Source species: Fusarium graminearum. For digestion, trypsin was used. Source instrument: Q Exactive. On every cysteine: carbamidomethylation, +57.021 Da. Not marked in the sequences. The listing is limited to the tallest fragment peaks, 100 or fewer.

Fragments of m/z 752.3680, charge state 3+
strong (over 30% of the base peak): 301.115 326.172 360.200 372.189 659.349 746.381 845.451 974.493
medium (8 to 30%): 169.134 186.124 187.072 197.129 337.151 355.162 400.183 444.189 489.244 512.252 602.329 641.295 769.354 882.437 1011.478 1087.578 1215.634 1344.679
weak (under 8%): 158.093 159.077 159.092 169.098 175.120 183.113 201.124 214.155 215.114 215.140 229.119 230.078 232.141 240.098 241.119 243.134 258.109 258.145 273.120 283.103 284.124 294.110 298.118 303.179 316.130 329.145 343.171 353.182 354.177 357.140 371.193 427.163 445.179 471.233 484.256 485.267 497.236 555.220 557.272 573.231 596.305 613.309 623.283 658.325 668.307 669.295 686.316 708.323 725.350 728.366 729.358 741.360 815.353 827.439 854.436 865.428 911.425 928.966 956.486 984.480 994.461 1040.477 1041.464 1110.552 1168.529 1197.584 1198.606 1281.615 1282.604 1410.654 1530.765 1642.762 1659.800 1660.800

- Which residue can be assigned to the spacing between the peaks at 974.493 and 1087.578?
  The interval measures 113.085 and matches leucine or isoleucine (L/I), residue mass 113.084.

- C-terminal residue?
  Arginine (R).

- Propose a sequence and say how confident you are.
  ADNVPVEWEQIEVSGLEGAGR
Probability: 0.99
Next best: none found

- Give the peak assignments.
  175.120	y1
232.141	y2
303.179	y3
360.200	y4
489.244	y5
602.329	y6
659.349	y7
746.381	y8
845.451	y9
974.493	y10
1087.578	y11
1215.634	y12
1344.679	y13
1530.765	y14
1659.800	y15
187.072	b2
301.115	b3
400.183	b4
497.236	b5
596.305	b6
725.350	b7
911.425	b8
1040.477	b9
1168.529	b10
1281.615	b11
1410.654	b12
158.093	y1-NH3
215.114	y2-NH3
343.171	y4-NH3
471.233	y5-H2O
728.366	y8-H2O
729.358	y8-NH3
827.439	y9-H2O
956.486	y10-H2O
1198.606	y12-NH3
1642.762	y15-NH3
283.103	b3-H2O
708.323	b7-NH3
159.077	a2
273.120	a3
372.189	a4
169.134	VP-CO internal
197.129	VP internal
201.124	VE-CO internal
215.140	IE-CO internal
229.119	VE internal
230.078	DN internal
240.098	EQ-H2O internal
243.134	IE internal
258.109	EQ internal
258.145	SGL internal
298.118	EW-H2O internal
316.130	EW internal
326.172	PVE internal
329.145	DNV internal
353.182	EQI-H2O internal
371.193	EQI internal
444.189	WEQ internal
512.252	PVEW internal
557.272	WEQI internal
573.231	EWEQ internal
641.295	PVEWE internal
769.354	PVEWEQ internal
159.092	imm W
1660.800	y15 13C